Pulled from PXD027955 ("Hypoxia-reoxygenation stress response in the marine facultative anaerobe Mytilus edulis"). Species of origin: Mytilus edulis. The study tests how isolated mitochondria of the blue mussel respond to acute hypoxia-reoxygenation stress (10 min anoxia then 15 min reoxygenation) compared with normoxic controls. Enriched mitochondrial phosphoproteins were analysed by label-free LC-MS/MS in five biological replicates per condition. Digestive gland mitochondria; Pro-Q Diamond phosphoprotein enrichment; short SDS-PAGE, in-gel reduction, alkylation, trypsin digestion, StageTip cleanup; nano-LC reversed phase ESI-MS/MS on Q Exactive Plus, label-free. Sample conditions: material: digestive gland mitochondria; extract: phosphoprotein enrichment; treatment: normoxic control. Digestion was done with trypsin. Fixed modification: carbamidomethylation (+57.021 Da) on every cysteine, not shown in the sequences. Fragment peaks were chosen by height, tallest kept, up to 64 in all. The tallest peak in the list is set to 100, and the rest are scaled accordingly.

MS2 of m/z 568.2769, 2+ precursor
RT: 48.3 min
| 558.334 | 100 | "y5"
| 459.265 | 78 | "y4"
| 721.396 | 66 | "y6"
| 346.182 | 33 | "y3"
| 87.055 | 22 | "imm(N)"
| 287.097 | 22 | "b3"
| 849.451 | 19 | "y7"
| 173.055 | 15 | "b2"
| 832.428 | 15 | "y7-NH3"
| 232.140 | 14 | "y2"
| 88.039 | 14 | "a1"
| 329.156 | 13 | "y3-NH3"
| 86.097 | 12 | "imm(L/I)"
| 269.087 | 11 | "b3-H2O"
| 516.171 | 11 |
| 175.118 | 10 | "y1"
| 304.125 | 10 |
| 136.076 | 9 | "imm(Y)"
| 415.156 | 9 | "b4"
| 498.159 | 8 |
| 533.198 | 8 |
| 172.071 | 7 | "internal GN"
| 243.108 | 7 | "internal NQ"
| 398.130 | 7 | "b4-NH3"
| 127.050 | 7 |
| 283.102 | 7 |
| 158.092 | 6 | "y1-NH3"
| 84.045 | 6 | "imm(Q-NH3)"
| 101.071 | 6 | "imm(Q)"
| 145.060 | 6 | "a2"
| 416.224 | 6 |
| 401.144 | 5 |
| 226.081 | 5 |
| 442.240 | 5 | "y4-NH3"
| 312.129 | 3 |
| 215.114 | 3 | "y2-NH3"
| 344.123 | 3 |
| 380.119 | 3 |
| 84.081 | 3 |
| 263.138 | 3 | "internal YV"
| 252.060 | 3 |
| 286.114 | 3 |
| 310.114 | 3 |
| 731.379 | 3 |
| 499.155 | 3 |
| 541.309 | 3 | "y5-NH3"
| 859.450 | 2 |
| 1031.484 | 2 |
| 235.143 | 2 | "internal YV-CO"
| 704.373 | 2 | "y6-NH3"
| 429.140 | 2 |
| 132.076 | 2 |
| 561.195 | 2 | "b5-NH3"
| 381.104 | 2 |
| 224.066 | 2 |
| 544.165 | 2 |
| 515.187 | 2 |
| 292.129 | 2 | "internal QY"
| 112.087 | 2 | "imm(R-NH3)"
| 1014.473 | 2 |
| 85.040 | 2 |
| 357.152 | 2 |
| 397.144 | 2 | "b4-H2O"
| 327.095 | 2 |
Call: DGNQYVINGR (99%)
PTMs: none
Chemical formula: C47H74N16O17
Intensity explained: 82%
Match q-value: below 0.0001
Neutral mass: 1134.539 Da
Order not shown by the fragments: D1-G2